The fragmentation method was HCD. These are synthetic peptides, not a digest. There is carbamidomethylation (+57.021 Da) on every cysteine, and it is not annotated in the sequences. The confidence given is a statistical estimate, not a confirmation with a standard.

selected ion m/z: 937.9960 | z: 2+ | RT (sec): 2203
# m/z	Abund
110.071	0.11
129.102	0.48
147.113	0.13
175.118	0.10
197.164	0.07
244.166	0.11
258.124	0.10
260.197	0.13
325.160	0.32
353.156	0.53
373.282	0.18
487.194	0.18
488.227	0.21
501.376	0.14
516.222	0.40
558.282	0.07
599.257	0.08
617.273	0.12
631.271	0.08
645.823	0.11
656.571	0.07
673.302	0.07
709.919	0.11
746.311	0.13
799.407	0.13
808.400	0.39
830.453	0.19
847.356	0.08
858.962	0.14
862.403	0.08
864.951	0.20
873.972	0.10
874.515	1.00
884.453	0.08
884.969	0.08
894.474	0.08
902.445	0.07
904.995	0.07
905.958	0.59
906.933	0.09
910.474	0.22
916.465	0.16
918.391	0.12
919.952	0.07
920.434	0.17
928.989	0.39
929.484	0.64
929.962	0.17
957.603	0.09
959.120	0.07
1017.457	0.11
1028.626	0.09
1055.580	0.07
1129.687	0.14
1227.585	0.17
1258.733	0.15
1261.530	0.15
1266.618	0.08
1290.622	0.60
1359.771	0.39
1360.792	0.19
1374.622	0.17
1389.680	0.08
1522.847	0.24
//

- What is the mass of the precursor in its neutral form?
  Subtract 1.00728 from the m/z and multiply the result by 2: 1873.977 Da.

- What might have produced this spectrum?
  SAGHYTETAVDEIKLLK (99%)

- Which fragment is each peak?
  {"y1": 147.113, "y2": 260.197, "y3": 373.282, "y4": 501.376, "y8": 957.603, "y9": 1028.626, "y10": 1129.687, "y11": 1258.733, "y12": 1359.771, "y13": 1522.847, "y14(2+)": 830.453, "y15(2+)": 858.962, "y16(2+)": 894.474, "b4": 353.156, "b5": 516.222, "b6": 617.273, "b7": 746.311, "b8": 847.356, "b9": 918.391, "b10": 1017.457, "b12": 1261.530, "b12(2+)": 631.271, "b13": 1374.622, "b15(2+)": 808.400, "b16(2+)": 864.951, "y1-H2O": 129.102, "b6-H2O": 599.257, "b15-H2O(2+)": 799.407, "a4": 325.160, "a5": 488.227, "precursor-H2O(2+)": 928.989, "precursor-NH3(2+)": 929.484, "immonium H": 110.071}

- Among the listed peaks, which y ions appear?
  y1, y2, y3, y4, y8, y9, y10, y11, y12, y13, y14, y15 and y16.

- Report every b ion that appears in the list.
  b4, b5, b6, b7, b8, b9, b10, b12, b13, b15 and b16.